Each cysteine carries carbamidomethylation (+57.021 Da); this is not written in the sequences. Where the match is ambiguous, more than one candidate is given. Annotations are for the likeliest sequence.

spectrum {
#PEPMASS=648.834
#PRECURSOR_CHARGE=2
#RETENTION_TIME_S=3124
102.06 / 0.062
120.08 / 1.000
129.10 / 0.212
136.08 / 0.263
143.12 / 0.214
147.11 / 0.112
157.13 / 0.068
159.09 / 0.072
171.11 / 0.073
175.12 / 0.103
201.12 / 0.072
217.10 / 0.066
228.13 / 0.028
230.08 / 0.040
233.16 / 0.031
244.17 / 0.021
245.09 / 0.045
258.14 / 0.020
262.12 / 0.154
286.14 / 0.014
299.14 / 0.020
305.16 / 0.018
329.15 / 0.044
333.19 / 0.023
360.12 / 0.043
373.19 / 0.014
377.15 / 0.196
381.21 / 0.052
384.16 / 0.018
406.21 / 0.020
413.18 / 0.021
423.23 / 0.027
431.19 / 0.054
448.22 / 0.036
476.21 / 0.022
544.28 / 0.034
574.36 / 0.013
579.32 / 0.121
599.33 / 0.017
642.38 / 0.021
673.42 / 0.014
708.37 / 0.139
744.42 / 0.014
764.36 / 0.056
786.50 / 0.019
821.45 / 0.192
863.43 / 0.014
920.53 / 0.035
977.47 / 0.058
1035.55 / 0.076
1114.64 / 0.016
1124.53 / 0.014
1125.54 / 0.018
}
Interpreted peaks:
- y(1), 175.12
- y(3), 423.23
- y(5), 579.32
- y(6), 708.37
- y(7), 821.45
- y(8), 920.53
- y(9), 1035.55
- b(2), 262.12
- b(3), 377.15
- b(4), 476.21
- y(2)-NH3, 305.16
- y(3)-NH3, 406.21
- b(2)-NH3, 245.09
- b(3)-NH3, 360.12
- a(4), 448.22
- int VT, 201.12
- int ND, 230.08
- int GVT, 258.14
- int EGV, 286.14
- int NDV, 329.15
- E immonium, 102.06
- F immonium, 120.08
Proposed peptide: FNDVIEGVTFR
How sure: very high, 99%
PTMs: none
Formula: C59H89N15O18
Matched intensity: 60%
Precursor neutral mass: 1295.653 Da

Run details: Digestion protease: trypsin. The mass spectrometer used for acquisition was Q Exactive HF.